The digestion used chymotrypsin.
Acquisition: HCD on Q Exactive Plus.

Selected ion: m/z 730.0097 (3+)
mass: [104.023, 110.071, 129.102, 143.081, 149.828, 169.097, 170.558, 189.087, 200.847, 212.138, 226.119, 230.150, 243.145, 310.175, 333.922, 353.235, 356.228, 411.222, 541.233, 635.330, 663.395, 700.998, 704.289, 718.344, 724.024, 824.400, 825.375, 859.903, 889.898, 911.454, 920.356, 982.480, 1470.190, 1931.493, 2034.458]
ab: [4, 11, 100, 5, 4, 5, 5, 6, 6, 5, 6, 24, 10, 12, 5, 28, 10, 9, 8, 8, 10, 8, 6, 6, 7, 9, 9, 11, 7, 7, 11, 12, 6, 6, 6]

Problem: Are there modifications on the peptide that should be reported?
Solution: Nope.

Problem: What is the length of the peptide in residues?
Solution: 21 residues long.

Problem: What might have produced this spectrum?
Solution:
#1 STSGHAYTDTGKASGNLETKY, probability 99%

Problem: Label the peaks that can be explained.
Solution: 110.071: imm. H; 189.087: b2; 310.175: y2; 411.222: y3; 541.233: b6; 635.330: y5-18; 700.998: y20^3; 704.289: b7; 824.400: y7; 859.903: y16^2; 911.454: y8; 920.356: b9; 982.480: y9